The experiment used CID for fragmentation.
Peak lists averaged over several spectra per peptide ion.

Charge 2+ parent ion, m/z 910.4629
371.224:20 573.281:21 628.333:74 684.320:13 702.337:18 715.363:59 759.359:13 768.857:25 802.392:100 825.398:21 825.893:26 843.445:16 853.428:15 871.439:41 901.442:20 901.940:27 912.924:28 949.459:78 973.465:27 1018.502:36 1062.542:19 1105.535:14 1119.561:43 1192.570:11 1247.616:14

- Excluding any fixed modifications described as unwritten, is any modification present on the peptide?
  Nope.

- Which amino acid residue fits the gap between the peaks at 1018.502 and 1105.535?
  The spacing of 87.033 matches serine (S), whose residue mass is 87.032.

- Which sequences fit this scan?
  GLLSSDQGLFSSPEGVAR (secure, 99%)

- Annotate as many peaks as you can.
  y8 = 802.39, y9 = 949.46, y6 = 628.33, y7 = 715.36, y11 = 1119.56, b9 = 871.44, b10 = 1018.50, p-17(2+) = 901.94, y16(2+)+i = 825.89, y15(2+) = 768.86, b6 = 573.28, y16(2+) = 825.40, b4 = 371.22, p-18(2+) = 901.44, y10 = 1062.54, a9 = 843.45, b9-18 = 853.43, b11 = 1105.54, y12 = 1247.62, b12 = 1192.57

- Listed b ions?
  b4, b6, b9, b10, b11 and b12.